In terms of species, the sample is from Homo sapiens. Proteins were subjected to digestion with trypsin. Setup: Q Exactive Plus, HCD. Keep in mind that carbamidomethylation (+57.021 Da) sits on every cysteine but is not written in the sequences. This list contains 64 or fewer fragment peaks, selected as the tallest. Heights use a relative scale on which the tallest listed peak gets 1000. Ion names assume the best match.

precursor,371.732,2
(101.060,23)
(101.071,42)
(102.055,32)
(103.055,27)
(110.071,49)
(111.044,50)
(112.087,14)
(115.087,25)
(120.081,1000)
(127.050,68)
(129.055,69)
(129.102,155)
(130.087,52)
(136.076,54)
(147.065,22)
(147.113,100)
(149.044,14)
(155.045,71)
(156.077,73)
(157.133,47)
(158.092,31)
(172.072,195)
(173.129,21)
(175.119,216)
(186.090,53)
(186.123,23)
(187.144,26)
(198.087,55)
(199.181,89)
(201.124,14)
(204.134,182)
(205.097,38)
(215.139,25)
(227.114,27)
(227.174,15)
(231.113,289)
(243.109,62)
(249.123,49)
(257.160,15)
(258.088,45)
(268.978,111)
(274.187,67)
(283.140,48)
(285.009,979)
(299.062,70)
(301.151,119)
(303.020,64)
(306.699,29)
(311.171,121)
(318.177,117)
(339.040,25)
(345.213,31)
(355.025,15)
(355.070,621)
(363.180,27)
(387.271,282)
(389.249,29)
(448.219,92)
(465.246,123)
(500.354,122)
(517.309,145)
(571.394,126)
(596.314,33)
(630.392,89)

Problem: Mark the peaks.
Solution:
112.087 imm. R-NH3
155.045 b2-NH3+
158.092 y1-NH3+
172.072 b2+
175.119 y1+
243.109 b3+
257.160 y2-NH3+
274.187 y2+
387.271 y3+
500.354 y4+
571.394 y5+

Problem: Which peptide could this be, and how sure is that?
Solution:
1) GNAILVR | 95%

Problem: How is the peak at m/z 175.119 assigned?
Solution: You are looking at y1+ at m/z 175.119, which corresponds to the last residue (R), charge 1+.